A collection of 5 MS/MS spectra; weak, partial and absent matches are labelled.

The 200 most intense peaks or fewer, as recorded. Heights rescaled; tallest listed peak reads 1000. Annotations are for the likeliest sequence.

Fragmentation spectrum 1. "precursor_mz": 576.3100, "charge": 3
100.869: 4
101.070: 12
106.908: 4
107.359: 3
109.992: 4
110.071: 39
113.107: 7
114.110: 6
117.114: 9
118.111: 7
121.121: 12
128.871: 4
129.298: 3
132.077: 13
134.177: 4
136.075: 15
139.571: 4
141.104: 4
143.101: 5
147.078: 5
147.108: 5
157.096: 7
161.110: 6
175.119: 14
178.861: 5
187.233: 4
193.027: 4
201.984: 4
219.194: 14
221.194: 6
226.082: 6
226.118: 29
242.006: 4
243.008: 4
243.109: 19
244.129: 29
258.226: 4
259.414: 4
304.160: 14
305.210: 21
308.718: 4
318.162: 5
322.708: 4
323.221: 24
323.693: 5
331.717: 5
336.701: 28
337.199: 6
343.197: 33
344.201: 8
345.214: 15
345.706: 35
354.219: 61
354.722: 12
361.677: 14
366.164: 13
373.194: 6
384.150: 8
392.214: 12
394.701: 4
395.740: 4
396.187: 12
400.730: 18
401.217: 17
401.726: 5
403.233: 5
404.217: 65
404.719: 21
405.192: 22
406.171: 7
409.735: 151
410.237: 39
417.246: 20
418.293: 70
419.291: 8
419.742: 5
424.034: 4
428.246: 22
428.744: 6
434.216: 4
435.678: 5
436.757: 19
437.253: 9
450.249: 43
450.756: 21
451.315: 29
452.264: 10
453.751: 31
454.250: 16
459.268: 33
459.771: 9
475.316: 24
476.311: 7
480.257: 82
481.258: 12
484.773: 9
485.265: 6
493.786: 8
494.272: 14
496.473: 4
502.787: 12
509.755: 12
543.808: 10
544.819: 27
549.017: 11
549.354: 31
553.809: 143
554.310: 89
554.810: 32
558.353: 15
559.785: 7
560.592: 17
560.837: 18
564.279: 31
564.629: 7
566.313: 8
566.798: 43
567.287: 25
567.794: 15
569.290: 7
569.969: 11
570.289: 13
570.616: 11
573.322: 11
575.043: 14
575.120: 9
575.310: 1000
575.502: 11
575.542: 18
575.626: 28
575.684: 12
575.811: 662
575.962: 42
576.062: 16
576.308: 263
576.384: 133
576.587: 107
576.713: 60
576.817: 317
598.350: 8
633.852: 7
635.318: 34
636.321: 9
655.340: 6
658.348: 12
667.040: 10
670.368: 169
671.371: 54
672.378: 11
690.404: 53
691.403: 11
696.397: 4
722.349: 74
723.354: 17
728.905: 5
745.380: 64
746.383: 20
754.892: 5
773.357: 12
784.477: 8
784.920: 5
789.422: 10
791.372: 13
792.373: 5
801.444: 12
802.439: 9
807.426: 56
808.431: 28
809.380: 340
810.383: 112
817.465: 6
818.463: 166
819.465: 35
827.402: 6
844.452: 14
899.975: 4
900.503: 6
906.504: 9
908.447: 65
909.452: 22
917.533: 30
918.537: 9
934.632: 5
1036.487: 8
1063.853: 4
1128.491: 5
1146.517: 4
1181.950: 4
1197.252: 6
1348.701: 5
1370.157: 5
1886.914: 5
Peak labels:
101.070 Imm-Q
113.107 tag reporter
114.110 tag reporter
117.114 tag reporter
118.111 tag reporter
121.121 tag reporter
175.119 y1
304.160 y2
305.210 cleaved tag
318.162 y5²⁺
361.677 y6²⁺
373.194 y7-CH4SO²⁺
396.187 y7-H2O²⁺
405.192 y7²⁺
417.246 y3
418.293 b1
475.316 b2
509.755 y9-H2O²⁺
558.353 b3-H2O
564.279 y4
569.969 parent-H2O³⁺
635.318 y5
636.321 y5 isotope
658.348 y6-CH4SO
690.404 b4
691.403 b4 isotope
722.349 y6
723.354 y6 isotope
745.380 y7-CH4SO
746.383 y7-CH4SO isotope
791.372 y7-H2O
792.373 y7-H2O isotope
801.444 b5-NH3
809.380 y7
810.383 y7 isotope
818.463 b5
819.465 b5 isotope
844.452 y8-CH4SO
900.503 b6-NH3
908.447 y8
909.452 y8 isotope
917.533 b6
918.537 b6 isotope
Interpretation: [iTRAQ8plex]-LGTNQVSSAM[Oxidation]LER with an M+1 precursor (0.99)

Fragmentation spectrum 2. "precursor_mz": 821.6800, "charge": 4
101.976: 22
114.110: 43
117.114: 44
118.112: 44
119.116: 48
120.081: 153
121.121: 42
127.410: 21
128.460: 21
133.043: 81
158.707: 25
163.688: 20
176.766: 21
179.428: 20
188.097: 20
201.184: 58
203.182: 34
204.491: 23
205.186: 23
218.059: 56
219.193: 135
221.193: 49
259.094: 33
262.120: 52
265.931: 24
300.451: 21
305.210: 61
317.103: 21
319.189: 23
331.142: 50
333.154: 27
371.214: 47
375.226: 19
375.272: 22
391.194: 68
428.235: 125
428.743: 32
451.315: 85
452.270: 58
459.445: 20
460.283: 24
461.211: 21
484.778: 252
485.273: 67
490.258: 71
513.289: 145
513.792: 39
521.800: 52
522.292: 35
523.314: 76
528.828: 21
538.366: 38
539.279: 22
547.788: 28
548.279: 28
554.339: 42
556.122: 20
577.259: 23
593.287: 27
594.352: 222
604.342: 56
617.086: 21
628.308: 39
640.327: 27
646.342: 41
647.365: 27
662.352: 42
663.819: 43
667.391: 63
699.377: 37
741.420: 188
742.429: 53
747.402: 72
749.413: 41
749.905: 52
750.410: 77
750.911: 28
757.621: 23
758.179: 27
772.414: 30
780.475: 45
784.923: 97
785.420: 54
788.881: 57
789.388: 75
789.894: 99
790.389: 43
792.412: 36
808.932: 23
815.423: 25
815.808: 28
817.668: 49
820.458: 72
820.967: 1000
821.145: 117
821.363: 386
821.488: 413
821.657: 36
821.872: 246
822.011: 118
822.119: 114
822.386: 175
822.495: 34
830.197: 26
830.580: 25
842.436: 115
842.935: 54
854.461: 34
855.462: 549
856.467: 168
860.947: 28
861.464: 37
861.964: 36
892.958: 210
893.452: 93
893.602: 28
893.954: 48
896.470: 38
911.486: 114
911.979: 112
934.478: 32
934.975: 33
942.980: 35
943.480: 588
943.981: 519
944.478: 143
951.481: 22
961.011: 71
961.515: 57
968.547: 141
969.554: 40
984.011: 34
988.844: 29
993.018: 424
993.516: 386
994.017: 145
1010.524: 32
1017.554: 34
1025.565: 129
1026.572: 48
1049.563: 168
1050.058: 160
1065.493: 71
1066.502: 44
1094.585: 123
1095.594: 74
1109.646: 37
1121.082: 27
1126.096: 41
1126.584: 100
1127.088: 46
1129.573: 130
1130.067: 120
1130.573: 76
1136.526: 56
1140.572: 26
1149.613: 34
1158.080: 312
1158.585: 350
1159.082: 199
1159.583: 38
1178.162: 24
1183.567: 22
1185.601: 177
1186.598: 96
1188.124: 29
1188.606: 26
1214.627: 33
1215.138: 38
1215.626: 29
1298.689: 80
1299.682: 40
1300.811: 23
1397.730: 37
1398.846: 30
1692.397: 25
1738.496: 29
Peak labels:
114.110 tag reporter
117.114 tag reporter
118.112 tag reporter
119.116 tag reporter
121.121 tag reporter
133.043 Imm-C(cam)
218.059 int(GC[Carbamidomethyl])
262.120 int(FN)
305.210 cleaved tag
331.142 int(IGC[Carbamidomethyl])
333.154 int(AFN)
391.194 y3
490.258 y4
523.314 b2
594.352 b3
646.342 y6
662.352 y16³⁺
741.420 b4
742.429 b4 isotope
747.402 y7
784.923 y12²⁺
785.420 y12²⁺ isotope
842.436 y13²⁺
842.935 y13²⁺ isotope
855.462 b5
856.467 b5 isotope
892.958 y14²⁺
893.452 y14²⁺ isotope
893.954 y14²⁺ 2nd isotope
911.486 y15-CH4SO²⁺
934.478 y15-H2O²⁺
934.975 y15-H2O²⁺ isotope
943.480 y15²⁺
943.981 y15²⁺ isotope
944.478 y9-CH4SO
961.011 y16-CH4SO²⁺
961.515 y16-CH4SO²⁺ isotope
968.547 b6
969.554 b6 isotope
984.011 y16-H2O²⁺
993.018 y16²⁺
993.516 y16²⁺ isotope
994.017 y16²⁺ 2nd isotope
1017.554 y17-CH4SO²⁺
1025.565 b7
1026.572 b7 isotope
1049.563 y17²⁺
1050.058 y17²⁺ isotope
1065.493 y10
1066.502 y10 isotope
1121.082 y18-NH3²⁺
1129.573 y18²⁺
1130.067 y18²⁺ isotope
1130.573 y18²⁺ 2nd isotope
1136.526 y11
1158.080 y19²⁺
1158.585 y19²⁺ isotope
1159.082 y19²⁺ 2nd isotope
1159.583 y19²⁺ 3rd isotope
1185.601 b8
1186.598 b8 isotope
1214.627 y20²⁺
1215.138 y20²⁺ isotope
1298.689 b9
1299.682 b9 isotope
1397.730 b10
Interpretation: [iTRAQ8plex]-FAAFNIGC[Carbamidomethyl]LVTTDK[iTRAQ8plex]AGNM[Oxidation]TGVVSER with an M+1 precursor (0.99)

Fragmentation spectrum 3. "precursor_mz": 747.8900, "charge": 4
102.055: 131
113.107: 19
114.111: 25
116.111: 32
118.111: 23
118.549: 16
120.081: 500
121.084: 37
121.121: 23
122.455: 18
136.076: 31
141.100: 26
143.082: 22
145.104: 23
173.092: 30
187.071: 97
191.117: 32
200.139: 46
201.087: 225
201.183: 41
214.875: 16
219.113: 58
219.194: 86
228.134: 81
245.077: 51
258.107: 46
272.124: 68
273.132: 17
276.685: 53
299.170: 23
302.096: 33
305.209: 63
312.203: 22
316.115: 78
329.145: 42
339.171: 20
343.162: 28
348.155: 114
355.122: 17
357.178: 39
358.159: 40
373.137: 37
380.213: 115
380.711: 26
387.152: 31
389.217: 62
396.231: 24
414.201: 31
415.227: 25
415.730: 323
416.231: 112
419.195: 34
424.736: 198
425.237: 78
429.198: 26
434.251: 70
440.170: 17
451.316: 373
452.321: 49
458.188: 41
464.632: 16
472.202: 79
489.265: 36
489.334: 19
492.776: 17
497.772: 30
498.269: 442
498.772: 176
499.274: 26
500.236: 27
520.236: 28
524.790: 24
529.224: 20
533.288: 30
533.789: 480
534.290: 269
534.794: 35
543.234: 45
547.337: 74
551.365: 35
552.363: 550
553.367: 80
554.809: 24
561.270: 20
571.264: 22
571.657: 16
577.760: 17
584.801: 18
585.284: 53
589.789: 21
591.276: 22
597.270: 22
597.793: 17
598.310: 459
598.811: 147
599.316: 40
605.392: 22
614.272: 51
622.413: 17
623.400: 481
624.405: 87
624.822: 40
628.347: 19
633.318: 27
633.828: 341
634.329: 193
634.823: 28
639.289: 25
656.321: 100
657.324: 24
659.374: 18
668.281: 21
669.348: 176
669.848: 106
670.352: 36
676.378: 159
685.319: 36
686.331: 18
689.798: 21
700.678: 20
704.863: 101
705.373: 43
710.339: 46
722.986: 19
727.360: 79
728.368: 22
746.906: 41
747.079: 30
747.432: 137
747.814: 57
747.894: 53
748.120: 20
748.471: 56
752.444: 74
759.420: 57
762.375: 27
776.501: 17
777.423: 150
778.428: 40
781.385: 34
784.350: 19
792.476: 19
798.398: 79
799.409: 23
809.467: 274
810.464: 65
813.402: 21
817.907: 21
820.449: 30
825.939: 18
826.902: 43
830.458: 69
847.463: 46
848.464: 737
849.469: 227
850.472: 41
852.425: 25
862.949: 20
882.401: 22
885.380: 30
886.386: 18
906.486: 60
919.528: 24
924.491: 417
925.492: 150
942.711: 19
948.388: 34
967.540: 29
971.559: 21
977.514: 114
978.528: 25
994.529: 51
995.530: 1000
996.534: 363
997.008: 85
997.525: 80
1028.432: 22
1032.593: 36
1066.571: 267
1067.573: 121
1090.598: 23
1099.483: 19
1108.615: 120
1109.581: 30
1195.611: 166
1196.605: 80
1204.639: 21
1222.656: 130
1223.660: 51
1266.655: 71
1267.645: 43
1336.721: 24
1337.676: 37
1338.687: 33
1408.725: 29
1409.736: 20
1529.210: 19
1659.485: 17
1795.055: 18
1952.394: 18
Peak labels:
102.055 Imm-E
113.107 tag reporter
114.111 tag reporter
116.111 tag reporter
118.111 tag reporter
121.121 tag reporter
143.082 int(AA)
173.092 int(TA)
187.071 int(AD)
191.117 int(AF-CO)
200.139 int(LN-CO)
201.087 int(AE)
219.113 int(AF)
228.134 int(LN)
245.077 int(DE)
258.107 int(AAD)
272.124 int(AEA)
276.685 y2²⁺
299.170 int(NIA)
302.096 int(DGE)
305.209 cleaved tag
312.203 y3²⁺
316.115 int(ADE)
329.145 int(AAAD)
343.162 int(AEAA)
348.155 int(FAE)
357.178 int(ELN)
358.159 int(DEL)
373.137 int(ADGE)
387.152 int(AADE)
396.231 y5-H2O²⁺
429.198 int(ADEL)
434.251 b1
451.316 y1
452.321 y1 isotope
472.202 int(DELN)
489.265 y7-H2O²⁺
498.269 y7²⁺
498.772 y7²⁺ isotope
499.274 y7²⁺ 2nd isotope
547.337 b2
552.363 y2
553.367 y2 isotope
554.809 y8²⁺
605.392 y3-H2O
623.400 y3
624.405 y3 isotope
659.374 y10-H2O²⁺
676.378 b3
752.444 y4
759.420 b4-H2O
777.423 b4
778.428 b4 isotope
809.467 y5
810.464 y5 isotope
830.458 b5-H2O
848.464 b5
849.469 b5 isotope
850.472 b5 2nd isotope
906.486 y6-H2O
924.491 y6
925.492 y6 isotope
967.540 a6
977.514 b6-H2O
995.530 b6
996.534 b6 isotope
997.008 y17²⁺
1066.571 b7
1067.573 b7 isotope
1090.598 y8-H2O
1108.615 y8
1195.611 b8
1196.605 b8 isotope
1204.639 y9-H2O
1222.656 y9
1223.660 y9 isotope
1266.655 b9
1337.676 b10
1338.687 b10 isotope
1408.725 b11
1409.736 b11 isotope
Interpretation: [iTRAQ8plex]-ELETAFAEAAADELNIADGEATK[iTRAQ8plex] with an M+1 precursor (0.99)

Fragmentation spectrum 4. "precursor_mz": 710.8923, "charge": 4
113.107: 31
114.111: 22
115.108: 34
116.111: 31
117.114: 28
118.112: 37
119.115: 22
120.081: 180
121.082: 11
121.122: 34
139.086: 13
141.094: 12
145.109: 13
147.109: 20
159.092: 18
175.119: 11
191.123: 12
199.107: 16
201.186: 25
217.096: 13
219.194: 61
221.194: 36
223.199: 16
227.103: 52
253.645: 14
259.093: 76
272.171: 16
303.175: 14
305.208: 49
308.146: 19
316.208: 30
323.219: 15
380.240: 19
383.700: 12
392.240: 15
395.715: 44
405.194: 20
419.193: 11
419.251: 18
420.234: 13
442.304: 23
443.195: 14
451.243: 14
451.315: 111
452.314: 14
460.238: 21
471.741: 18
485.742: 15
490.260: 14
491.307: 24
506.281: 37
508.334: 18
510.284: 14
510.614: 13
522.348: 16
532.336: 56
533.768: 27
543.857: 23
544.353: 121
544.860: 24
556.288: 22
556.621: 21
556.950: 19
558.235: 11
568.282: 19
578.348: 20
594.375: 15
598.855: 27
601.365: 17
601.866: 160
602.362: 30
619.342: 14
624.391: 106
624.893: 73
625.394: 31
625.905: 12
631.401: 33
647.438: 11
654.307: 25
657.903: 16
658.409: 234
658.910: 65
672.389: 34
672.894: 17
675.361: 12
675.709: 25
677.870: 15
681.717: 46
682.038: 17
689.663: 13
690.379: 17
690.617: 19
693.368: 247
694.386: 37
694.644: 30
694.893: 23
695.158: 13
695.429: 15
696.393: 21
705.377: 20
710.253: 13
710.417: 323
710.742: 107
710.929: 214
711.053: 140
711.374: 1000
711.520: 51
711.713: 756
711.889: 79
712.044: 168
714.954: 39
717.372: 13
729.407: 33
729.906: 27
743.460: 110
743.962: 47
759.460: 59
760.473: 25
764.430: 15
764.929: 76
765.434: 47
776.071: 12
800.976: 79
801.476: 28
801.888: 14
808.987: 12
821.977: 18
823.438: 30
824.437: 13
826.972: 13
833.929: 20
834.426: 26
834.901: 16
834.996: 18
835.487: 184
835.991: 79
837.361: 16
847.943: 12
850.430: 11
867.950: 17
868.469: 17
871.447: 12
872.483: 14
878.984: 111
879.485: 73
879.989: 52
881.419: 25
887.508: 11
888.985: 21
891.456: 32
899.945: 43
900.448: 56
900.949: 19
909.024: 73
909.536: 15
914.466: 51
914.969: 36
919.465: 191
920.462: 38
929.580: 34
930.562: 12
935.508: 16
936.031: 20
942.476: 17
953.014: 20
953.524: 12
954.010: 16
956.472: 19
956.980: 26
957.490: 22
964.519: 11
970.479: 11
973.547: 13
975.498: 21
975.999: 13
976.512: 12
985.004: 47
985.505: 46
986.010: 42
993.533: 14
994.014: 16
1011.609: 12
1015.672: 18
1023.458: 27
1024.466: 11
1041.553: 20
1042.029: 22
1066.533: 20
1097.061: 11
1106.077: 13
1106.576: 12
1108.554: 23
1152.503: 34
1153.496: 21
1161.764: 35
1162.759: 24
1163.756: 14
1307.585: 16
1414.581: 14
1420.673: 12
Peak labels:
113.107 tag reporter
114.111 tag reporter
115.108 tag reporter
116.111 tag reporter
117.114 tag reporter
118.112 tag reporter
119.115 tag reporter
121.122 tag reporter
159.092 Imm-W
175.119 y1
305.208 cleaved tag
419.251 b1
532.336 b2
631.401 b3
677.870 y12²⁺
694.893 parent-CH4SO⁴⁺
759.460 b4
833.929 y14-H2O²⁺
834.426 y7
867.950 y16-CH4SO²⁺
871.447 y15²⁺
891.456 y16-NH3²⁺
899.945 y16²⁺
900.448 y16²⁺ isotope
900.949 y16²⁺ 2nd isotope
929.580 b6
956.472 y17²⁺
956.980 y17²⁺ isotope
957.490 y17²⁺ 2nd isotope
985.004 y18²⁺
985.505 y18²⁺ isotope
986.010 y18²⁺ 2nd isotope
1041.553 y19²⁺
1097.061 y20-NH3²⁺
Interpretation: [iTRAQ8plex]-NLVQIGIGGW[Oxidation]QVPRPAVANM[Oxidation]VER (0.20); [iTRAQ8plex]-NLVQIGIGGWQVP[Oxidation]RPAVANM[Oxidation]VER (0.05); [iTRAQ8plex]-NLVQIGIGGWQVPRP[Oxidation]AVANM[Oxidation]VER (0.05)
Localization is not certain.

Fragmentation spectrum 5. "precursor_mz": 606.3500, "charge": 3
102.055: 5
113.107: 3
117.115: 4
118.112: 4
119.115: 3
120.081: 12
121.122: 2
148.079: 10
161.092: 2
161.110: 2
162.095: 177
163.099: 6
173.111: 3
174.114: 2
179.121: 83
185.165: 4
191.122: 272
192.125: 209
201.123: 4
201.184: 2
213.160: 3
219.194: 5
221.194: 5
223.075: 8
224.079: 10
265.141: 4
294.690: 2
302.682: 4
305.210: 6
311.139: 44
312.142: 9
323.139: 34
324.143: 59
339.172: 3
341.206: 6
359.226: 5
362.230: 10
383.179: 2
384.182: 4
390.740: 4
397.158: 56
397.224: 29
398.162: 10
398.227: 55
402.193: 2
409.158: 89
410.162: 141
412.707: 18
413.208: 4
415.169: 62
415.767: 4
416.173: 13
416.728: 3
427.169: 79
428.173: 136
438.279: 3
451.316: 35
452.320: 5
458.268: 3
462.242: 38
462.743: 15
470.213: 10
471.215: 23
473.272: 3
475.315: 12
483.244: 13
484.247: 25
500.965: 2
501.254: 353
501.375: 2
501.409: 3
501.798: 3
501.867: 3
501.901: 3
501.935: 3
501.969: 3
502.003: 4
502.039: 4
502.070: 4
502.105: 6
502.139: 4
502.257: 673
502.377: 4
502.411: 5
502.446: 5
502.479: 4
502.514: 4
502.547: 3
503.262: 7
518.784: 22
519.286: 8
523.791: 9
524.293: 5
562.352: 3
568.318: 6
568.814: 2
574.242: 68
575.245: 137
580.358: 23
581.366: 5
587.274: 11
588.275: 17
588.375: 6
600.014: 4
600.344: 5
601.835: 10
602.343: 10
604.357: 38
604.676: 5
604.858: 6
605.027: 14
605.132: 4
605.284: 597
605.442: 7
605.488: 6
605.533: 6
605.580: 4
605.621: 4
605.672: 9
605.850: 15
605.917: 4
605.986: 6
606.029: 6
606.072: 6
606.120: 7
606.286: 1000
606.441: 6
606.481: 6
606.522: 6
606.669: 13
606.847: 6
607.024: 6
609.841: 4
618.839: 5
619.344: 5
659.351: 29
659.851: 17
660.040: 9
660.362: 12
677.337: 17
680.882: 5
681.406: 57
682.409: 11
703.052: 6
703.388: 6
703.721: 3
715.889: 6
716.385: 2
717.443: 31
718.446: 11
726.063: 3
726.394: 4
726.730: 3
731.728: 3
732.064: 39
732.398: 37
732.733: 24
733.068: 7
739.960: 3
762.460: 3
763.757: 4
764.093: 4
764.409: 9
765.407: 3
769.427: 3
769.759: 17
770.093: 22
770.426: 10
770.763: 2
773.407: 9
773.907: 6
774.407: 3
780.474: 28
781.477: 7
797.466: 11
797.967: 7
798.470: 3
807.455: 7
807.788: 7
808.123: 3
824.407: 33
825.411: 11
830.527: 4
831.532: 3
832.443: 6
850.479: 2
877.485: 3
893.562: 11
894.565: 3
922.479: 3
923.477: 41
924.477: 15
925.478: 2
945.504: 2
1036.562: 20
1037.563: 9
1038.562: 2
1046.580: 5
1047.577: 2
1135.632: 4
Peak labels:
102.055 Imm-E
113.107 tag reporter
117.115 tag reporter
118.112 tag reporter
119.115 tag reporter
121.122 tag reporter
305.210 cleaved tag
341.206 y3²⁺
390.740 y4²⁺
438.279 y5-H2O²⁺
451.316 y1
452.320 y1 isotope
562.352 y2-H2O
580.358 y2
581.366 y2 isotope
600.014 parent-H2O³⁺
600.344 parent-H2O³⁺ isotope
677.337 b4
681.406 y3
682.409 y3 isotope
762.460 y4-H2O
780.474 y4
781.477 y4 isotope
824.407 b5
825.411 b5 isotope
893.562 y5
894.565 y5 isotope
923.477 b6
924.477 b6 isotope
925.478 b6 2nd isotope
1036.562 b7
1037.563 b7 isotope
1038.562 b7 2nd isotope
1135.632 b8
Interpretation: [iTRAQ8plex]-DDAAFVLVTEK[iTRAQ8plex] with an M+1 precursor (0.90)

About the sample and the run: The material is from Phaeodactylum tricornutum. Digestion protease: trypsin. For these measurements the instrument was LTQ Orbitrap Velos.